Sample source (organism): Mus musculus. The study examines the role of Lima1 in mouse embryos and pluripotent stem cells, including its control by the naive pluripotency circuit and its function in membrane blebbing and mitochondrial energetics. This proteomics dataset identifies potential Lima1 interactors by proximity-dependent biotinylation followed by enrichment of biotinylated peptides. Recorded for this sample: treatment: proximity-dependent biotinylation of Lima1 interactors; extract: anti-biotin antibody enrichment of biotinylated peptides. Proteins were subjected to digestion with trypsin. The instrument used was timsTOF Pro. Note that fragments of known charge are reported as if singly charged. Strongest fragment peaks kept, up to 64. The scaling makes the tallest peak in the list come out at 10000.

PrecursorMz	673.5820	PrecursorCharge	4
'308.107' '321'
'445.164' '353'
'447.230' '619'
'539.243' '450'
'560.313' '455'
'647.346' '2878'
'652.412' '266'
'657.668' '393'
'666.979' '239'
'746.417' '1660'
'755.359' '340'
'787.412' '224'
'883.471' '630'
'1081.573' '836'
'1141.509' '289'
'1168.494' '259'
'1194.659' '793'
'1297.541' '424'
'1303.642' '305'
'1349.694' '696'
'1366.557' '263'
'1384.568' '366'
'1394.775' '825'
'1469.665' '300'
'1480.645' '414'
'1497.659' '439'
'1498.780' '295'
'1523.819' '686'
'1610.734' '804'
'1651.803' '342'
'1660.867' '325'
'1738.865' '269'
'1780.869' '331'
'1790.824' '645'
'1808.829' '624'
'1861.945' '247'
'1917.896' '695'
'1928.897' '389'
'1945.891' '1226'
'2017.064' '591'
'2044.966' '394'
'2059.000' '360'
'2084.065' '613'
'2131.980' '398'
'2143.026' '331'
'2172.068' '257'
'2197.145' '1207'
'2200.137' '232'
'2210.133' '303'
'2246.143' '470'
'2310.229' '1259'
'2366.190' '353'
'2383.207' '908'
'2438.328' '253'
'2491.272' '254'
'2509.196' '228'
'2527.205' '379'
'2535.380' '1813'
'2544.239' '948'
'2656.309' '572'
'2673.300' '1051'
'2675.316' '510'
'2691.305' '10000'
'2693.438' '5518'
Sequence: FC(+57.02)HNGTLSGGHESILPTHVSLGTNR
Estimated confidence: very strong, 99%
Mods: carbamidomethylation on C2 | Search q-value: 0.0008 | Source protein: Ankyrin repeat domain-containing protein 10 (Ankrd10, Q99LW0) | Location: 187-211 | Species: Mus musculus | Stretches of unproven order: N4-L7, S8-G10, P16-T17, G22-R25
Fragment annotation:
mz,ion
447.230,y4
560.313,y5
647.346,y6
746.417,y7
883.471,y8
1081.573,y10
1194.659,y11
1394.775,y13
1523.819,y14
1660.867,y15
1861.945,y18
2544.239,y24
308.107,b2
445.164,b3
1168.494,b11
1297.541,b12
1384.568,b13
1497.659,b14
1610.734,b15
1808.829,b17
1945.891,b18
2044.966,b19
2131.980,b20
2366.190,y23-H2O
2527.205,y24-NH3
1366.557,b13-H2O
1790.824,b17-H2O
1469.665,a14
1917.896,a18
2691.305,precursor